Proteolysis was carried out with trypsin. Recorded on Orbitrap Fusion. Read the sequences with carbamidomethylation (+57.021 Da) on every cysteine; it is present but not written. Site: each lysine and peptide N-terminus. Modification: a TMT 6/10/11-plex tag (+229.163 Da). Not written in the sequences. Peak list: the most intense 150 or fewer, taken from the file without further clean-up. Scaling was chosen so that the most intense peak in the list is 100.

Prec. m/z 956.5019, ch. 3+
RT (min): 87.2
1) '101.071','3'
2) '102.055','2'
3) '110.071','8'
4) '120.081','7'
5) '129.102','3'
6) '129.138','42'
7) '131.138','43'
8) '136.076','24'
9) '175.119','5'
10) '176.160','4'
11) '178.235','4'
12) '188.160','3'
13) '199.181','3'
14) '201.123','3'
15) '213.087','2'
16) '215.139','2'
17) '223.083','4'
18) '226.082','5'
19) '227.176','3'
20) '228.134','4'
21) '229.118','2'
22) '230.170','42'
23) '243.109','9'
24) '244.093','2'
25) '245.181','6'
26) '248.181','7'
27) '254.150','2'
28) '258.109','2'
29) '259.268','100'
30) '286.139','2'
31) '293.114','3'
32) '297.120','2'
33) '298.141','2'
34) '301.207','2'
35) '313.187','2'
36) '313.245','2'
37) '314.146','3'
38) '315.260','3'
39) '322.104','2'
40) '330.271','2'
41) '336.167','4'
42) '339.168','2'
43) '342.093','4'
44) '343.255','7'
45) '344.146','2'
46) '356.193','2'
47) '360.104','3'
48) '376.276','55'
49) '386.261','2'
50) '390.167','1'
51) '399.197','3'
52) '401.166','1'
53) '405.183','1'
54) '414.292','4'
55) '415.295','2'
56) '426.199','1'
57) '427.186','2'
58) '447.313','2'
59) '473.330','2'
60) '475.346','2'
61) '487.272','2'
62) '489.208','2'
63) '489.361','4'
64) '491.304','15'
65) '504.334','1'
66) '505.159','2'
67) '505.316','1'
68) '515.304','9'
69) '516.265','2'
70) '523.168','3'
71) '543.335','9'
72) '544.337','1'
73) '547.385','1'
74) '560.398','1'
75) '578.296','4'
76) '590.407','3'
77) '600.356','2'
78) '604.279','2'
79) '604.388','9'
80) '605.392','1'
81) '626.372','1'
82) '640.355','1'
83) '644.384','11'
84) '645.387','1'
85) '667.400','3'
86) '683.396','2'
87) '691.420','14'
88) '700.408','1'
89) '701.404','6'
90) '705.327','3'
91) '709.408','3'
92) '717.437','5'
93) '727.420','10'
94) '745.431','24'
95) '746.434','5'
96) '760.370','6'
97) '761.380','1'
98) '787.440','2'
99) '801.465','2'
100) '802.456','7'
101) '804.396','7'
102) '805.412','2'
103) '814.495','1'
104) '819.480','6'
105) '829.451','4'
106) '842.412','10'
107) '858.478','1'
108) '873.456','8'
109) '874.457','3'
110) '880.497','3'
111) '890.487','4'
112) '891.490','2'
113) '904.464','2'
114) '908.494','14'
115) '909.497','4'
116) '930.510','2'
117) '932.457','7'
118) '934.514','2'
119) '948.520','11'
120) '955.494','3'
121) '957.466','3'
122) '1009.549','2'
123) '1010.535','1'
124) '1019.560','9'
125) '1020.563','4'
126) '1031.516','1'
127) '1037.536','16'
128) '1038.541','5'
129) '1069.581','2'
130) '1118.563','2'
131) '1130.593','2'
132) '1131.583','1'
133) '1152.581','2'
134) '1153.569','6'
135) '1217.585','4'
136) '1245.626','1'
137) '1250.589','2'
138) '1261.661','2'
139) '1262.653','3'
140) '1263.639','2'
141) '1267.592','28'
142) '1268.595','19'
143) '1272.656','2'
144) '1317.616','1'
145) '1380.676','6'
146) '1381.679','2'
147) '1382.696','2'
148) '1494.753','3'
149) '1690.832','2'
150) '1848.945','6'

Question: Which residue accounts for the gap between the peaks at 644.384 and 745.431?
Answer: A gap of 101.047 fits threonine (T), residue mass 101.048.

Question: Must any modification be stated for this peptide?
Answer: Yes. Present: deamidation on N8.

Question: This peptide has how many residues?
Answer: It has 21 residues.

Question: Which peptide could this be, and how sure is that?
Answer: IAETTYEN[Deamidated]DILINQAEQSLDK 95%

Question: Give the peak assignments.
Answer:
376.276,y1
491.304,y2
604.388,y3
691.420,y4
819.480,y5
948.520,y6
1019.560,y7
1261.661,y9
858.478,y13++
343.255,b1
414.292,b2
543.335,b3
644.384,b4
745.431,b5
908.494,b6
1037.536,b7
1267.592,b9
1380.676,b10
1848.945,b14
801.465,y5-H2O
802.456,y5-NH3
930.510,y6-H2O
1130.593,y8-NH3
626.372,b4-H2O
727.420,b5-H2O
890.487,b6-H2O
315.260,a1
717.437,a5
880.497,a6
1009.549,a7
199.181,int. IL-CO
201.123,int. SL
227.176,int. IL
228.134,int. IN
229.118,int. DI
243.109,int. NQ
258.109,int. EQ
293.114,int. YE
314.146,int. NQA
342.093,int. EN[Deamidated]D-H2O
344.146,int. N[Deamidated]DI
356.193,int. INQ
360.104,int. EN[Deamidated]D
523.168,int. YEN[Deamidated]D
101.071,imm(Q)
102.055,imm(E)
136.076,imm(Y)
230.170,cleaved tag
129.138,tag reporter
131.138,tag reporter
415.295,b2 13C
544.337,b3 13C
605.392,y3 13C
645.387,b4 13C
746.434,b5 13C
891.490,b6-H2O 13C
909.497,b6 13C
1020.563,y7 13C
1038.541,b7 13C
1268.595,b9 13C
1381.679,b10 13C

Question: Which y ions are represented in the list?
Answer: y1, y2, y3, y4, y5, y6, y7, y9 and y13.

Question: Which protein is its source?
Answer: Uncharacterized protein YvbH (yvbH, O32245), residues 132 to 152.

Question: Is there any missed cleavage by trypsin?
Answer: No site was missed.